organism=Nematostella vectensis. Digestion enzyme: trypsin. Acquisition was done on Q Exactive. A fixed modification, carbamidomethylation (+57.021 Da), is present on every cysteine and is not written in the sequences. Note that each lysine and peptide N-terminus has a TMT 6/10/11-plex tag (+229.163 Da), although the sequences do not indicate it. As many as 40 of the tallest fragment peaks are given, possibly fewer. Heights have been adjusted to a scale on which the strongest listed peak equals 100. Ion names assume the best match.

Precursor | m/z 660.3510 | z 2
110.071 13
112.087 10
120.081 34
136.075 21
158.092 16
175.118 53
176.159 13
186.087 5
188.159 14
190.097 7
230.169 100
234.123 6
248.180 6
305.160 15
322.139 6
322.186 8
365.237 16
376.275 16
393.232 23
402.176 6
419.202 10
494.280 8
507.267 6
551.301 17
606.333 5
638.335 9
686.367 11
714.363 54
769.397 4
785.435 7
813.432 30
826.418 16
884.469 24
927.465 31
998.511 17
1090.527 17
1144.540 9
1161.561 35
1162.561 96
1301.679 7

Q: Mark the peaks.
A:
* 175.118 = y(1)
* 322.186 = y(2)
* 507.267 = y(4)
* 606.333 = y(5)
* 769.397 = y(6)
* 826.418 = y(7)
* 927.465 = y(8)
* 393.232 = b(1)
* 494.280 = b(2)
* 551.301 = b(3)
* 714.363 = b(4)
* 813.432 = b(5)
* 884.469 = b(6)
* 998.511 = b(7)
* 158.092 = y(1)-NH3
* 305.160 = y(2)-NH3
* 419.202 = y(3)-NH3
* 365.237 = a(1)
* 686.367 = a(4)
* 785.435 = a(5)
* 186.087 = int. AN
* 322.139 = int. TGY
* 112.087 = immonium R-NH3
* 120.081 = immonium F
* 136.075 = immonium Y
* 230.169 = intact tag

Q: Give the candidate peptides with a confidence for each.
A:
1) YTGYVANFR, 99%